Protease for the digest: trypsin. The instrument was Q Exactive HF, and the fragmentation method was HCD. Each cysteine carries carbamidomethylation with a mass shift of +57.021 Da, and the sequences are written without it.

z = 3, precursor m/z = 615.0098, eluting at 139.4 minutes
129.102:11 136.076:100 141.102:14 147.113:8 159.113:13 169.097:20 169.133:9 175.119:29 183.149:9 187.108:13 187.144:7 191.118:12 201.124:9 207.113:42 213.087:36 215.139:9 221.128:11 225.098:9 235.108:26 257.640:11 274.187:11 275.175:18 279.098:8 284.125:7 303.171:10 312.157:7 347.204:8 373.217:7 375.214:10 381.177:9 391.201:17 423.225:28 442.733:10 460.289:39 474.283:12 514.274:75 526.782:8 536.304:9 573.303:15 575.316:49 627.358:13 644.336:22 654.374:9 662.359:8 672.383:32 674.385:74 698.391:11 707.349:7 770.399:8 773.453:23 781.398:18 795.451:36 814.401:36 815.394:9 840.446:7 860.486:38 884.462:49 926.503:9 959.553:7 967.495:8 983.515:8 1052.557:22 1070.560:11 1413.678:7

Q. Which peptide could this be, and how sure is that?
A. AFRVPTPDVSVVDLTAR
How sure: 99%

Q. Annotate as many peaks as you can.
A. y(1) at 175.119, a(2) at 191.118, int PDV at 312.157, y(3) at 347.204, b(3) at 375.214, b(8)++ at 442.733, y(4) at 460.289, b(4) at 474.283, b(10)-H2O++ at 526.782, y(5) at 575.316, b(6)-H2O at 654.374, b(6) at 672.383, y(6) at 674.385, y(7) at 773.453, y(8) at 860.486, b(8) at 884.462, y(9) at 959.553, b(10)-H2O at 1052.557, b(10) at 1070.560

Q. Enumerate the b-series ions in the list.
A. b3, b4, b6, b8 and b10.

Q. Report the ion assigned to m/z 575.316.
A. m/z 575.316, ion y(5), the last 5 residues (DLTAR), charge 1+.